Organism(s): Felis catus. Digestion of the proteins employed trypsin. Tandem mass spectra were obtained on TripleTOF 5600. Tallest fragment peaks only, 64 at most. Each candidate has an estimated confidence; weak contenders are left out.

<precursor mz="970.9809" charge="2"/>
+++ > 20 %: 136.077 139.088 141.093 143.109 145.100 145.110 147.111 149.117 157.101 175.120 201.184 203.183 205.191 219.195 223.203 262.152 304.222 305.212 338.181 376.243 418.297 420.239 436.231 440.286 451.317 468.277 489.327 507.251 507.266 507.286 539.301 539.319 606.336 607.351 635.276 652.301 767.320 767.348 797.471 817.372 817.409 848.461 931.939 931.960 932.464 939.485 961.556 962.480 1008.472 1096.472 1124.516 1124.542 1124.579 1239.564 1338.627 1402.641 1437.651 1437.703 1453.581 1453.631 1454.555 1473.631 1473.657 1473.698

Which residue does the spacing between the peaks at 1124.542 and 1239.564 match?
Gap 115.022: aspartate (D), residue mass 115.027.

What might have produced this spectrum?
(itraq8)-YAYDGQNFIEFNR
Probability correct: 0.90
Not ruled out: none close

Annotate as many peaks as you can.
Imm-Y (136.077), y1 (175.120), tag ion (305.212), y3 (436.231), a1 (440.286), b1 (468.277), b2 (539.319), b4 (817.409), y7 (939.485), parent-NH3++ (962.480), y9 (1124.542), y10 (1239.564), y11 (1402.641), y12 (1473.657)

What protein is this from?
Ig-like domain-containing protein (AZGP1, A0ABI7WDX1), residues 137 to 149.